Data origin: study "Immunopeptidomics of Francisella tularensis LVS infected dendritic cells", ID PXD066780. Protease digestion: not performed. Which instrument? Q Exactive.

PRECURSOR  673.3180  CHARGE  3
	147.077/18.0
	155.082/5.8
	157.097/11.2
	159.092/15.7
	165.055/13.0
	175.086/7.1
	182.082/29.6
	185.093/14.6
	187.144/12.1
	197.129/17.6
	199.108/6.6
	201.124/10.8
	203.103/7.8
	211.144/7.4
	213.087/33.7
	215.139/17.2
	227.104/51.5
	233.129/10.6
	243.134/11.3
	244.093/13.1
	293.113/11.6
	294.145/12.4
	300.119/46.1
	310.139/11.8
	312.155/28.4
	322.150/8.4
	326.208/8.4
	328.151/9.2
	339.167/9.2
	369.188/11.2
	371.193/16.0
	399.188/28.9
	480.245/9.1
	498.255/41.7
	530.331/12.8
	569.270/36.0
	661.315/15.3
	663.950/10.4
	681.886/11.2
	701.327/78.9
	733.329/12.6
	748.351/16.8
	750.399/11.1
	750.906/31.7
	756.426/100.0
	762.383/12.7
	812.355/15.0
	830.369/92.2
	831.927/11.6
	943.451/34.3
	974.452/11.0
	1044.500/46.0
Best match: SPDVVYSPETIEARYEY
Probability: 99%
Mods: none; Formula: C91H132N20O32; Error: +0.3 ppm; Bonds covered: 11 of 16; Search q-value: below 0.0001; Species: Mus musculus
Fragment annotation: 830.369 (y6); 701.327 (y5); 227.104 (internal-PE); 300.119 (b3); 1044.500 (y8); 498.255 (b5); 943.451 (y7); 213.087 (internal-PD); 182.082 (y1); 399.188 (b4); 312.155 (internal-PDV); 197.129 (internal-TI-H2O); 215.139 (internal-TI); 748.351 (b7); 371.193 (a4); 661.315 (b6); 812.355 (y6-H2O); 185.093 (b2); 187.144 (internal-TI-CO); 310.139 (internal-PET-H2O); 293.113 (y2-H2O); 243.134 (internal-IE); 157.097 (a2); 974.452 (b9); 328.151 (internal-PET); 480.245 (b5-H2O); 199.108 (internal-PE-CO)